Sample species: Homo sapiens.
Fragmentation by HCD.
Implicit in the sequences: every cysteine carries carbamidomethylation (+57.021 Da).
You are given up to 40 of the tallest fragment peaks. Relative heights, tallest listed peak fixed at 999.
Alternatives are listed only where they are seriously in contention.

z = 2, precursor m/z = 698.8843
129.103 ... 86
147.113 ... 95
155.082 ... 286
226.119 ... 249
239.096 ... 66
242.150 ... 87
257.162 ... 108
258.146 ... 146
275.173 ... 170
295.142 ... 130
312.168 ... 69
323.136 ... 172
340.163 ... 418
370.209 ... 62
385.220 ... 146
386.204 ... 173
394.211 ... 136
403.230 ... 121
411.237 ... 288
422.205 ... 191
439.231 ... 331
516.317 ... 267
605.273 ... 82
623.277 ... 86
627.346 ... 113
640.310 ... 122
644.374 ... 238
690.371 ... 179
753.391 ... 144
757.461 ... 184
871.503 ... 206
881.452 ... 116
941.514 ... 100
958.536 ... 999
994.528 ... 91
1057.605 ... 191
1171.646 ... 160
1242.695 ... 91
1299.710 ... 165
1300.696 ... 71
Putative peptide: PGANVSNIQLQQK [near certain]
Mods: none
Molecular formula: C59H101N19O20
Monoisotopic mass: 1395.7470 Da
Error: +5.0 ppm
Share of listed intensity explained: 93%
Measured neutral mass: 1395.754 Da
Peaks accounted for:
  958.536 y8
  340.163 b4
  439.231 b5
  411.237 a5
  155.082 b2
  516.317 y4
  226.119 b3
  644.374 y5
  871.503 y7
  422.205 b5-NH3
  1057.605 y9
  757.461 y6
  690.371 p-NH3++
  386.204 y3-NH3
  323.136 b4-NH3
  275.173 y2
  1299.710 y12
  1171.646 y10
  258.146 y2-NH3
  385.220 y3-H2O
  753.391 b8
  640.310 b7
  403.230 y3
  881.452 b9
  627.346 y5-NH3
  257.162 y2-H2O
  941.514 y8-NH3
  147.113 y1
  1242.695 y11
  994.528 b10
  242.150 internal IQ
  623.277 b7-NH3
  129.103 y1-H2O
  312.168 a4
  370.209 internal QLQ